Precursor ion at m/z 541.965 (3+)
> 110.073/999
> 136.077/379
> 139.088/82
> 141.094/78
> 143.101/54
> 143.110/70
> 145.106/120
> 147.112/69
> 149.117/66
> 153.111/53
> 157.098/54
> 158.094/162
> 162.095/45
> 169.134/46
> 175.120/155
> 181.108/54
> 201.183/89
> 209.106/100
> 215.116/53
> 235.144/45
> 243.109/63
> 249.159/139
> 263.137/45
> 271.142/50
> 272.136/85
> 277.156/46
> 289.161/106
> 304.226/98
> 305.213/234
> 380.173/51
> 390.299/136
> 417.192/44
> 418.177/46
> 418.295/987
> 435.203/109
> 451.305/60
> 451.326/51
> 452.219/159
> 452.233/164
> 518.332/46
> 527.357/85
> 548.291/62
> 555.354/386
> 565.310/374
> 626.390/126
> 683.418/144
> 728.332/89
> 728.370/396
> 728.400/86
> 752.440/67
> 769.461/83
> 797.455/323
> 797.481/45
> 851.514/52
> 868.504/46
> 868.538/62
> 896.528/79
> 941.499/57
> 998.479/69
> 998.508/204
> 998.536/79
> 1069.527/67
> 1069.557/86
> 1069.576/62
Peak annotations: 175.12 is y1 +R, 289.16 is y3 +GG, 452.22 is y4 +Y, 565.31 is y5 +L, 728.37 is y6 +Y, 941.50 is y8 +NV, 998.51 is y9 +G, 1069.56 is y10 +A, 418.30 is b1 +(+304.21)-I, 555.35 is b2 +H, 626.39 is b3 +A, 683.42 is b4 +G, 797.46 is b5 +N, 896.53 is b6 +V, 158.09 is y1-NH3, 215.12 is y2-NH3, 272.14 is y3-NH3, 435.20 is y4-NH3, 548.29 is y5-NH3, 390.30 is a1, 527.36 is a2, 769.46 is a5, 235.14 is VY-CO internal, 243.11 is AGN internal, 249.16 is YL-CO internal, 263.14 is VY internal, 271.14 is GNV internal, 277.16 is YL internal, 110.07 is imm(H), 136.08 is imm(Y), 305.21 is tag ion
Best match: (+304.21)-IHAGNVYLYGGR
How sure: secure
Other possibilities: n/a
Mods: an iTRAQ 8-plex tag on the N-terminus
Elemental formula: C67[13C]7H114N21[15N]O19
Calculated mass: 1622.8836 Da
Matched intensity: 74%
Bond coverage: 10 of 11
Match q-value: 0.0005
Source protein: Peptidase S1 domain-containing protein (LOC101089318, A0ABI7WGG6)
Species: Felis catus
Stretches of unproven order: none

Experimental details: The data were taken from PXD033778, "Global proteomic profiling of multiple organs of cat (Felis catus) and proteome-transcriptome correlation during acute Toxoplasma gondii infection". The biological source of the sample is Felis catus. Experimental condition: time: 7 days post-infection. Proteolytic enzyme: trypsin. Acquisition was done on TripleTOF 5600.